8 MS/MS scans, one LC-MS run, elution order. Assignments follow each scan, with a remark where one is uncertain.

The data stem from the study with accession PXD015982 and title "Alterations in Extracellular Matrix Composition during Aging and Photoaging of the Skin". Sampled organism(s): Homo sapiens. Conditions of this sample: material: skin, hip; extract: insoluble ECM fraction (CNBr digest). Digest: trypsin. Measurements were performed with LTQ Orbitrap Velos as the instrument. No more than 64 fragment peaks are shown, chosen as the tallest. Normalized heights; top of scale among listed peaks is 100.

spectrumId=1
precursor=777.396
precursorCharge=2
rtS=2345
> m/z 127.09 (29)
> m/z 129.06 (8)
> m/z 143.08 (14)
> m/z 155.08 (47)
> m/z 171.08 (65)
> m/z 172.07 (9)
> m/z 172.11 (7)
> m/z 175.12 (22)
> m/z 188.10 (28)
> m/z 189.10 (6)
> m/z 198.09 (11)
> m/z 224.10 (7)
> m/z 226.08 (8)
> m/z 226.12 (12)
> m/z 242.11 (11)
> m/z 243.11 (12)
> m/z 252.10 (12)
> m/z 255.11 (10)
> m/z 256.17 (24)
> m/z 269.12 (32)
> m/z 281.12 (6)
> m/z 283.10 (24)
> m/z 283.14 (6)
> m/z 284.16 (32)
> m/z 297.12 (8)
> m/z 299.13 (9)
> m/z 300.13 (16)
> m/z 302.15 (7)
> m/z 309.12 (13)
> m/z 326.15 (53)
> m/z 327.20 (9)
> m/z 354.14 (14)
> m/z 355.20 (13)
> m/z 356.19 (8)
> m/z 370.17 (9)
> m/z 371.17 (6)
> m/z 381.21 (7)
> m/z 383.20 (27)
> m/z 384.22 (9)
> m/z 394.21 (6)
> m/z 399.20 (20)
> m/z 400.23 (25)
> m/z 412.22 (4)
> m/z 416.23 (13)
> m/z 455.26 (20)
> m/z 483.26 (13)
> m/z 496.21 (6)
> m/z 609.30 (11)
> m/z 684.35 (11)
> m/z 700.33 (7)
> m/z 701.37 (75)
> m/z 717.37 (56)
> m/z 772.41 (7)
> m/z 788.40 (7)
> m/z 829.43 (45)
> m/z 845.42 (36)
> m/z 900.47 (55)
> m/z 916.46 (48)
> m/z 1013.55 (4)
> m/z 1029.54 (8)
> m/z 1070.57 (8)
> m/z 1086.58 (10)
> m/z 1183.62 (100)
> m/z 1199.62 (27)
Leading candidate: GANGAP[Oxidation]GIAGAPGFPGAR (unlikely) or GANGAPGIAGAPGFP[Oxidation]GAR (unlikely) or GANGAPGIAGAP[Oxidation]GFPGAR (unlikely)
Localization is not certain.
Fragment annotation, assuming the first: 129.06 [b2], 175.12 [y1], 226.08 [b3-NH3], 226.12 [int GAP], 242.11 [int GAP[Oxidation]], 243.11 [b3], 283.10 [b4-NH3], 284.16 [int P[Oxidation]GI], 299.13 [int GAP[Oxidation]G], 300.13 [b4], 302.15 [int PGF], 354.14 [b5-NH3], 355.20 [int AP[Oxidation]GI], 371.17 [b5], 383.20 [y4-NH3], 400.23 [y4], 412.22 [int P[Oxidation]GIAG], 483.26 [int P[Oxidation]GIAGA], 684.35 [y7-NH3], 701.37 [y7], 772.41 [y8], 829.43 [y9], 900.47 [y10], 1013.55 [y11], 1070.57 [y12], 1183.62 [y13]

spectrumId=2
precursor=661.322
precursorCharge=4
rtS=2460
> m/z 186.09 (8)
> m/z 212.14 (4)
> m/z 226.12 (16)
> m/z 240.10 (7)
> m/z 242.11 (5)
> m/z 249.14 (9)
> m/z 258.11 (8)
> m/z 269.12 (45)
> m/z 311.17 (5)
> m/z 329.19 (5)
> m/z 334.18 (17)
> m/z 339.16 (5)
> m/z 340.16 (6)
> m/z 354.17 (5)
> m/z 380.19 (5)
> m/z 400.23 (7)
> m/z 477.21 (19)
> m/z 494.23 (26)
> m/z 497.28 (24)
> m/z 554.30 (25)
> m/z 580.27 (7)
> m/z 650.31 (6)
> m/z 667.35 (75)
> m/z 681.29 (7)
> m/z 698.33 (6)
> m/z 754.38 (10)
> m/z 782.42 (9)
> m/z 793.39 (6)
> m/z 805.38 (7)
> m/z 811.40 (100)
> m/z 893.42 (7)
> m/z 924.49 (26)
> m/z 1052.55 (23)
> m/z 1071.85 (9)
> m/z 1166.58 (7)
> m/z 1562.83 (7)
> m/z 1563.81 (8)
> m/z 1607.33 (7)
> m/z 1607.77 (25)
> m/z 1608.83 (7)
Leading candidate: GFPGNPGAP[Oxidation]GSPGPAGQQGAIGSP[Oxidation]GPAGPR (unlikely) or GFPGNPGAPGSP[Oxidation]GPAGQQGAIGSP[Oxidation]GPAGPR (unlikely)
Localization is not certain.
Fragment annotation, assuming the first: 186.09 [int GQ], 226.12 [int PGA], 240.10 [int P[Oxidation]GS-H2O], 242.11 [int GAP[Oxidation]], 249.14 [y5++], 258.11 [int P[Oxidation]GS], 269.12 [int PGN], 329.19 [y3], 334.18 [y7++], 339.16 [int PGAP[Oxidation]], 340.16 [int NPGA], 380.19 [int PGPAG], 400.23 [y4], 494.23 [int PGNPGA], 497.28 [y5], 554.30 [y6], 667.35 [y7], 681.29 [b8-NH3], 698.33 [b8], 754.38 [y8], 793.39 [y9-H2O], 811.40 [y9], 924.49 [y10], 1052.55 [y12]

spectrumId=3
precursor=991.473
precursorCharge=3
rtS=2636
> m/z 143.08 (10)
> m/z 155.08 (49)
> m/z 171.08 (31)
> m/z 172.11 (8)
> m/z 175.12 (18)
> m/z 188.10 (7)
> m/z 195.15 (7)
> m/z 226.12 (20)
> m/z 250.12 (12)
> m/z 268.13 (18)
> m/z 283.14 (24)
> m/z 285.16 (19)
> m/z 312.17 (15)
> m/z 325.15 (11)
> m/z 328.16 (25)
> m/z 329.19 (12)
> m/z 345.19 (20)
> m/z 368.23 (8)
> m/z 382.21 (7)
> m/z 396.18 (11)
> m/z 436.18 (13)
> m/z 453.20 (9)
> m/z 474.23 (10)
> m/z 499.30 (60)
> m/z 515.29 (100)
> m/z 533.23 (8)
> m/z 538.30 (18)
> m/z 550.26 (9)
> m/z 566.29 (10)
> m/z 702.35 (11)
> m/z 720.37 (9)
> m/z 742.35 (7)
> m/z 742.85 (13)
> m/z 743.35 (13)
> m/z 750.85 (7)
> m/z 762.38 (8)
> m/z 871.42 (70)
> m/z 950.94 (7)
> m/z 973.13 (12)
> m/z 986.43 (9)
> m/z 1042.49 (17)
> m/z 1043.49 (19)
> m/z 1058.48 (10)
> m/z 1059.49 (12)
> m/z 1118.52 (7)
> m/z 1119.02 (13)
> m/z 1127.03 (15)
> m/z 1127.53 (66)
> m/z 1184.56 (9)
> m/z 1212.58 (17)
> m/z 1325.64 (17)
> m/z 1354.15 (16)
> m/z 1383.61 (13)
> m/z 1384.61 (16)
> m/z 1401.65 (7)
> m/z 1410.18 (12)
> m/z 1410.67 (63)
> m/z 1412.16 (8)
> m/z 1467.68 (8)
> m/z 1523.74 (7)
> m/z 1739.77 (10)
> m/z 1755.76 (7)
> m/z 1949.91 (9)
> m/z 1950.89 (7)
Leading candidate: GPP[Oxidation]GPQGLP[Oxidation]GLAGTAGEP[Oxidation]GRDGNPGSDGLP[Oxidation]GR (unlikely) or GPP[Oxidation]GPQGLP[Oxidation]GLAGTAGEP[Oxidation]GRDGNP[Oxidation]GSDGLPGR (unlikely) or GP[Oxidation]PGPQGLP[Oxidation]GLAGTAGEP[Oxidation]GRDGNPGSDGLP[Oxidation]GR (unlikely)
Localization is not certain.
Fragment annotation, assuming the first: 155.08 [b2], 175.12 [y1], 250.12 [b3-H2O], 268.13 [b3], 283.14 [int GPQ], 325.15 [b4], 328.16 [y3-NH3], 345.19 [y3], 396.18 [int P[Oxidation]GPQ], 515.29 [y5], 533.23 [b6-NH3], 550.26 [b6], 566.29 [int P[Oxidation]GPQGL], 702.35 [b8-H2O], 720.37 [b8], 742.35 [y15++], 871.42 [y9], 1042.49 [y11], 1043.49 [y11 13C], 1118.52 [y24-NH3++], 1119.02 [y24-NH3++ 13C], 1127.03 [y24++]

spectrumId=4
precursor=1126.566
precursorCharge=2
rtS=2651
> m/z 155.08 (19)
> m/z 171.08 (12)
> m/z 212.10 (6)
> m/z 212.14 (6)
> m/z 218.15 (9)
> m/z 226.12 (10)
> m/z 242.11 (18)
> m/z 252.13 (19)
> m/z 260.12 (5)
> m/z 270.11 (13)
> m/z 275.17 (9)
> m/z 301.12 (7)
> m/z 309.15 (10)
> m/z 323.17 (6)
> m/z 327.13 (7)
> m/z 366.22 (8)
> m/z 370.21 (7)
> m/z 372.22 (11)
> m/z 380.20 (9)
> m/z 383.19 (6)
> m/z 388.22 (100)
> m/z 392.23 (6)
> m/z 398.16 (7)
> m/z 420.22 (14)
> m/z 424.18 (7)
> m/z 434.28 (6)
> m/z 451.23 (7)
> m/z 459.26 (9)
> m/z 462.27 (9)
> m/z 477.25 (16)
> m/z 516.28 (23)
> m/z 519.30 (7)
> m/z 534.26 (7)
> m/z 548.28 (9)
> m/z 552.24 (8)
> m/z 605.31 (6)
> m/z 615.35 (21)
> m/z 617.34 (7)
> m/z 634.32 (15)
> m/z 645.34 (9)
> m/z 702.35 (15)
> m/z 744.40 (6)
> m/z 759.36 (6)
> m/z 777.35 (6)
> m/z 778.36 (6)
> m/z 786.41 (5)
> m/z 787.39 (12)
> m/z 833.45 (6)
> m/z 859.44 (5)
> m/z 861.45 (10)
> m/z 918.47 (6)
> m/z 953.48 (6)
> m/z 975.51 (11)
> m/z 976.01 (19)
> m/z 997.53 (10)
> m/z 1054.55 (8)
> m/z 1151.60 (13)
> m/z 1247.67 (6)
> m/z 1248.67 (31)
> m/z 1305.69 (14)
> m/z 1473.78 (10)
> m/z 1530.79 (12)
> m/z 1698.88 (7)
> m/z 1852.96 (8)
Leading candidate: GPPGPPGPPGEQ[Deamidated]GLPGLEGREGAK (possible)
Fragment annotation: 155.08 [b2], 218.15 [y2], 252.13 [b3], 275.17 [y3], 309.15 [b4]

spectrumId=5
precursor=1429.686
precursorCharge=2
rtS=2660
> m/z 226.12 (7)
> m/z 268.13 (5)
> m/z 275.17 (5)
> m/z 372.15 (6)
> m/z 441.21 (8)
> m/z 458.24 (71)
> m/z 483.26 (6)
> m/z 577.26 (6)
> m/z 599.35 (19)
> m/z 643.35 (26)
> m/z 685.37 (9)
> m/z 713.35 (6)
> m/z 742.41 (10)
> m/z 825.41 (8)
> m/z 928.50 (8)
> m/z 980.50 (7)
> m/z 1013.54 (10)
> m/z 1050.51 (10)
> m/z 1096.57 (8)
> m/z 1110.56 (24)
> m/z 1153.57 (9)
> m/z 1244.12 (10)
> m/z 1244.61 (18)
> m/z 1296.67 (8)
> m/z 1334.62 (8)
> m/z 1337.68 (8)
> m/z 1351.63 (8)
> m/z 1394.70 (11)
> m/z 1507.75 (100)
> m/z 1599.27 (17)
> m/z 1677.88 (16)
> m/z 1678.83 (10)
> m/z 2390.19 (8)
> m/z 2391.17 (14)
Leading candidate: GEQGPP[Oxidation]GPP[Oxidation]GFQGLP[Oxidation]GPSGPAGEVGKPGER (unlikely)
Fragment annotation: 226.12 [int GPA], 268.13 [int GPP[Oxidation]], 372.15 [b4], 441.21 [y4-NH3], 458.24 [y4], 643.35 [y6], 742.41 [y7], 928.50 [y9], 1096.57 [y11], 1110.56 [y23++], 1153.57 [y12], 1244.12 [y26++], 1244.61 [y26++ 13C], 1334.62 [b14-NH3], 1337.68 [y14], 1351.63 [b14], 1394.70 [y15], 1507.75 [y16], 1677.88 [y18], 2390.19 [y25]

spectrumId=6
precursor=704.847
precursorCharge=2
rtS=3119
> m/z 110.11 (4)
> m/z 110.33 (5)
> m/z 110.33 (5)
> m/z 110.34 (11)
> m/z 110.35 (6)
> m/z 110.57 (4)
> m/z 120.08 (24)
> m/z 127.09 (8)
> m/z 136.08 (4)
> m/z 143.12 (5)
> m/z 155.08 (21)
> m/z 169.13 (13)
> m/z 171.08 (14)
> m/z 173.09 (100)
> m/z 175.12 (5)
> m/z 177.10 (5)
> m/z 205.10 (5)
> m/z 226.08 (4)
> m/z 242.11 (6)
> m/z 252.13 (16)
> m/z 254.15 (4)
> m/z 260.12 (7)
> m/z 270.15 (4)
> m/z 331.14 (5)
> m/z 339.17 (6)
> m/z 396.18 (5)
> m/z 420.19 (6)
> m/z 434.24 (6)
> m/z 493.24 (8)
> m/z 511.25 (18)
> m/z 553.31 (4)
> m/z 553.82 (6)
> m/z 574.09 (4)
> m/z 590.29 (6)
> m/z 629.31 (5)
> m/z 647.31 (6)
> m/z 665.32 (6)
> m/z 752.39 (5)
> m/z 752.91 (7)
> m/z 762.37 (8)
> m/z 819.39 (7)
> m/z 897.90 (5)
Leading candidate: GFSGLQGPPGPPGSPG (probable)
Bonds covered: 7 of 15 | Protein match: Collagen alpha-1(I) chain (COL1A1, P02452) | Residues whose order the peaks leave open: G1-F2, S3-Q6, P9-G10, P11-G13, P15-G16
Fragment annotation: 120.08 [imm F], 155.08 [y2-H2O], 173.09 [y2], 177.10 [a2], 205.10 [b2], 242.11 [y3-H2O], 252.13 [int GPP], 260.12 [y3], 331.14 [b4-H2O], 339.17 [int PPGS], 396.18 [y5-H2O], 493.24 [y6-H2O], 511.25 [y6], 590.29 [b6], 629.31 [b7-H2O], 647.31 [b7], 665.32 [y8], 762.37 [y9], 819.39 [y10]

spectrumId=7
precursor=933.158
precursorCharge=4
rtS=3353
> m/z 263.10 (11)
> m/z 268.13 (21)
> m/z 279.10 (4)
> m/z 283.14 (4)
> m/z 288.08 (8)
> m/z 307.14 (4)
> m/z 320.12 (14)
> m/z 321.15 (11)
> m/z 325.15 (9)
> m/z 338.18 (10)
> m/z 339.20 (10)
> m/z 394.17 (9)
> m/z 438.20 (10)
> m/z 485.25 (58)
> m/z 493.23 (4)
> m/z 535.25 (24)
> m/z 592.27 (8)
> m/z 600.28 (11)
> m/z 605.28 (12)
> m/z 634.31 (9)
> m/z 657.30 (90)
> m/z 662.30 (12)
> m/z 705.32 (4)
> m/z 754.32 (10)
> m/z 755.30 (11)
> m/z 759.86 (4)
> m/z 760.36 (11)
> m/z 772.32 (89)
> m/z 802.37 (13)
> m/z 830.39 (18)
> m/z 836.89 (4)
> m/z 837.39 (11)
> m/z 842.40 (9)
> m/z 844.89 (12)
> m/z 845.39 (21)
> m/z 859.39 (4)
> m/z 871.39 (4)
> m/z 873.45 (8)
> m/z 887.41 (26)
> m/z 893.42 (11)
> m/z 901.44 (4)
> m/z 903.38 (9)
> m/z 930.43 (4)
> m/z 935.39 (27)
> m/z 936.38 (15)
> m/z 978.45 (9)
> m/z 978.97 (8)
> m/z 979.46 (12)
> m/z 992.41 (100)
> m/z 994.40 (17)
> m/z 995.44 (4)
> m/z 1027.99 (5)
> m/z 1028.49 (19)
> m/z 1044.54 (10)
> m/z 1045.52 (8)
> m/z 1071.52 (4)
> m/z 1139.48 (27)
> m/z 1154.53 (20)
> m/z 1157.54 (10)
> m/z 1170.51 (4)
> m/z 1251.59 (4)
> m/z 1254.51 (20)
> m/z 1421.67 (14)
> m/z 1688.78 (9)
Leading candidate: GPQGHQGPAGPP[Oxidation]GPP[Oxidation]GPP[Oxidation]GPP[Oxidation]GVSGGGYDFGYDGDFYR (likely)
Fragment annotation: 263.10 [int DF], 268.13 [int GPP[Oxidation]], 279.10 [int YD], 283.14 [b3], 288.08 [int DGD], 320.12 [int DFG], 321.15 [y2-NH3], 325.15 [int GPP[Oxidation]G], 338.18 [y2], 438.20 [int P[Oxidation]GPP[Oxidation]G], 485.25 [y3], 535.25 [int PP[Oxidation]GPP[Oxidation]G], 600.28 [y4], 605.28 [b6], 657.30 [y5], 662.30 [b7], 754.32 [y6-H2O], 755.30 [y6-NH3], 759.86 [b17++], 772.32 [y6], 830.39 [b9], 844.89 [b19++], 845.39 [b19++ 13C], 887.41 [b10], 893.42 [b20++], 935.39 [y7], 978.45 [b22++], 992.41 [y8], 1027.99 [b23++], 1139.48 [y9], 1154.53 [b13], 1251.59 [b14], 1254.51 [y10], 1421.67 [b16], 1688.78 [b19]

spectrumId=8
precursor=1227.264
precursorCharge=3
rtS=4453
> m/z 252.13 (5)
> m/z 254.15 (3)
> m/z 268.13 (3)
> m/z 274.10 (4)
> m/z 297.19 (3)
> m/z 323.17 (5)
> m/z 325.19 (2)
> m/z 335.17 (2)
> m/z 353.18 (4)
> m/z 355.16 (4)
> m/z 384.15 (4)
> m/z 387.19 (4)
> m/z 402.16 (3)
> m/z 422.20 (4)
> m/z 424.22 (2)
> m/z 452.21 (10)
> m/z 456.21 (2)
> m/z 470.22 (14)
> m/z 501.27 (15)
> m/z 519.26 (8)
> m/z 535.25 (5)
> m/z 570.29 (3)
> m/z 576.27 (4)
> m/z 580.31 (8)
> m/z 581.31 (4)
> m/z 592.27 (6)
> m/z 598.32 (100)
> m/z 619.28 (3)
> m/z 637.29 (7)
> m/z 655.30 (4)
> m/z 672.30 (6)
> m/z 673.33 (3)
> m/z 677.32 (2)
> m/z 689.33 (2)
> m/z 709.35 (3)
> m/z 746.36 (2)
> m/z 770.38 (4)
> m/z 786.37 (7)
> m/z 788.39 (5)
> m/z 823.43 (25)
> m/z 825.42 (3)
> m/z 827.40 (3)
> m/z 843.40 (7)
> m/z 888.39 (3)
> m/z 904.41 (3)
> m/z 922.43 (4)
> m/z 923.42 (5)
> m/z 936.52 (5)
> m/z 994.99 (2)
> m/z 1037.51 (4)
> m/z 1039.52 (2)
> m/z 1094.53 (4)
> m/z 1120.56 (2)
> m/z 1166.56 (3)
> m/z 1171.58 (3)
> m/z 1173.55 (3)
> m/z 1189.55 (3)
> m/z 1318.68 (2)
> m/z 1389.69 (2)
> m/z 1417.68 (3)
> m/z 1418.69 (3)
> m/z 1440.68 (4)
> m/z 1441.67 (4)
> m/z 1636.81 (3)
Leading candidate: TGDAGPVGPP[Oxidation]GPPGPP[Oxidation]GPPGPPSAGFDFSFLPQPPQEK (unlikely) or TGDAGPVGPP[Oxidation]GPP[Oxidation]GPPGPPGPPSAGFDFSFLPQPPQEK (unlikely)
Localization is not certain.
Fragment annotation, assuming the first: 252.13 [int GPP], 254.15 [int GPV], 268.13 [int GPP[Oxidation]], 274.10 [b3], 323.17 [int PQP], 325.19 [int AGPV], 353.18 [int PPSA], 355.16 [int PQE], 384.15 [b5-H2O], 387.19 [y3-NH3], 402.16 [b5], 422.20 [int P[Oxidation]GPPG], 452.21 [int PPQE], 501.27 [y4], 519.26 [int PP[Oxidation]GPPG], 580.31 [y5-H2O], 598.32 [y5], 637.29 [b8-H2O], 655.30 [b8], 677.32 [int PQPPQE], 709.35 [y6-NH3], 823.43 [y7], 904.41 [b11-H2O], 922.43 [b11], 936.52 [y8], 994.99 [y18++], 1120.56 [y21++], 1173.55 [b14], 1440.68 [b17], 1441.67 [b17 13C], 1636.81 [y14]